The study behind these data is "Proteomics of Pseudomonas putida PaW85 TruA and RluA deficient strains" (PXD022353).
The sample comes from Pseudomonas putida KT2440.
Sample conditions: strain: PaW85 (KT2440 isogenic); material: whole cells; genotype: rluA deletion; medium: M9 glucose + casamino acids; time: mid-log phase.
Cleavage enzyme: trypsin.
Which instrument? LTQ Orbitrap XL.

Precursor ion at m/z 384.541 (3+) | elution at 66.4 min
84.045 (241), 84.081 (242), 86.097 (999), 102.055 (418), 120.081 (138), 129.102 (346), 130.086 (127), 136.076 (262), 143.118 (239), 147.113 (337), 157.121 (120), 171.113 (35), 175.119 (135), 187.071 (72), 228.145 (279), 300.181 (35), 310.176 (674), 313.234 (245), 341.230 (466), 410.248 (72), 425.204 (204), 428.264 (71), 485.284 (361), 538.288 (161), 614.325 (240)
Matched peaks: y1 = 147.113 | y2 = 310.176 | y3 = 425.204 | y4 = 538.288 | b2 = 228.145 | b3 = 341.230 | b4 = 428.264 | b5 = 485.284 | b6 = 614.325 | y1-H2O = 129.102 | y1-NH3 = 130.086 | b4-H2O = 410.248 | a3 = 313.234 | int. GE = 187.071 | Imm-E-H2O = 84.045 | Imm-K-NH3 = 84.081 | Imm-L/I = 86.097 | Imm-E = 102.055 | Imm-Y = 136.076
Suggested sequence: RAISGELDYK (very high, 99%)
Modified residues: none
Theoretical neutral mass: 1150.5982 Da
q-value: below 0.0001
Species: Pseudomonas putida
Observed mass: 1150.601 Da